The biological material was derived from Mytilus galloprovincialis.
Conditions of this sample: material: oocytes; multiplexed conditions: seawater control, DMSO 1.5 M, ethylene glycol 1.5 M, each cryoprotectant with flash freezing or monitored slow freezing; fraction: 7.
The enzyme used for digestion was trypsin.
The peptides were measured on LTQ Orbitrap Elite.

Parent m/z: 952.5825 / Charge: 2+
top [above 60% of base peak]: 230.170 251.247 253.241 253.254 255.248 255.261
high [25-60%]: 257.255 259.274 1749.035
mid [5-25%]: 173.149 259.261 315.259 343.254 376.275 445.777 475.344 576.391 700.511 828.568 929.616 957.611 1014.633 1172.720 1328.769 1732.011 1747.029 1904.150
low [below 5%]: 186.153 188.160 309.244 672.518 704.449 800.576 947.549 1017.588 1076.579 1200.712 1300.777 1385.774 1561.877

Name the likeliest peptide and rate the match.
(tmt)-IK(tmt)QEGWQTVK(tmt)
Reliability: secure

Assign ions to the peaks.
whole tag at 230.170; y1 at 376.275; prec at 1904.150; b7 at 1328.769; b2 at 700.511; b4 at 957.611; a6 at 1172.720; a1 at 315.259; y2 at 475.344; b1 at 343.254; b3 at 828.568; y3 at 576.391; a4 at 929.616; b5 at 1014.633; y6 at 947.549; y4 at 704.449; b6 at 1200.712; a2 at 672.518; a3 at 800.576; a7 at 1300.777

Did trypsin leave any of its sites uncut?
Cleavage did not occur after K2; the total is 1.

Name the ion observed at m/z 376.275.
That peak, m/z 376.275, is y1: the last residue (K), charge 1+.

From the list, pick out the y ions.
y1, y2, y3, y4 and y6.

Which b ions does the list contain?
b1, b2, b3, b4, b5, b6 and b7.